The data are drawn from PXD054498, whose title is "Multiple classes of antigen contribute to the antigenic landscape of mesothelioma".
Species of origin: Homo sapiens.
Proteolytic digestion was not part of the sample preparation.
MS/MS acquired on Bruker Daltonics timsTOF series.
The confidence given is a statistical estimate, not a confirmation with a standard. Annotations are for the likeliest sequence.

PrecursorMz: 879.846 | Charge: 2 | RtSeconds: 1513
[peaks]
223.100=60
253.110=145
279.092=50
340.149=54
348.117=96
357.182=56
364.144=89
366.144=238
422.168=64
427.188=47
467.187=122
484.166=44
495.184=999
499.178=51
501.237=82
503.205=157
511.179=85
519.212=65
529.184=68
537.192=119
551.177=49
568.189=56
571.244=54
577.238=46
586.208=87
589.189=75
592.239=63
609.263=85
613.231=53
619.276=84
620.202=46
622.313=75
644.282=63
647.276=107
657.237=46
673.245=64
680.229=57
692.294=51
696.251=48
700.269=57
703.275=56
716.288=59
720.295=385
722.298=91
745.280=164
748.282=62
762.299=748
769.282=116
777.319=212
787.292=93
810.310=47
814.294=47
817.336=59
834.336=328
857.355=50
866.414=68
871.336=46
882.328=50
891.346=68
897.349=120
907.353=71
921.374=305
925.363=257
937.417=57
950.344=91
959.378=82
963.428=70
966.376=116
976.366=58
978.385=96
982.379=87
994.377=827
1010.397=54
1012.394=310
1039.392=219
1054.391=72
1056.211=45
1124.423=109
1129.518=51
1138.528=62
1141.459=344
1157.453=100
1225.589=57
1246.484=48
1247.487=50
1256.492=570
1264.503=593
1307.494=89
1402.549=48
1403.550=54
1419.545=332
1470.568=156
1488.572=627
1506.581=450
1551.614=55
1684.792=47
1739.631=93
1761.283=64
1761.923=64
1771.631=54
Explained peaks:
y2: 253.110
y3: 340.149
y4: 503.205
y8: 925.363
y9: 982.379
y10: 1039.392
y12: 1264.503
b3: 366.144
b4: 495.184
b5: 592.239
b6: 720.295
b7: 777.319
b8: 834.336
b9: 921.374
b10: 978.385
b11: 1141.459
b12: 1256.492
b13: 1419.545
b14: 1506.581
y8-H2O: 907.353
y12-H2O: 1246.484
y12-NH3: 1247.487
b6-NH3: 703.275
b11-NH3: 1124.423
b13-NH3: 1402.549
b14-H2O: 1488.572
a4: 467.187
a6: 692.294
precursor-NH3++: 871.336
int YD: 279.092
int AYE: 364.144
int PQGGS: 427.188
int GYDY: 499.178
int YDYS: 529.184
b13-NH3 iso1: 1403.550
Ranking: {"MAYEPQGGSGYDYSYA": "99%"}
Modifications: none; Share of listed intensity explained: 54%; Cleavages seen: 12 of 15; Protein: Heterogeneous nuclear ribonucleoprotein K (HNRNPK, P61978); Protein positions: 359-374; Taxon: Homo sapiens; Order not fixed by the main ion series: M1-Y3, Y15-A16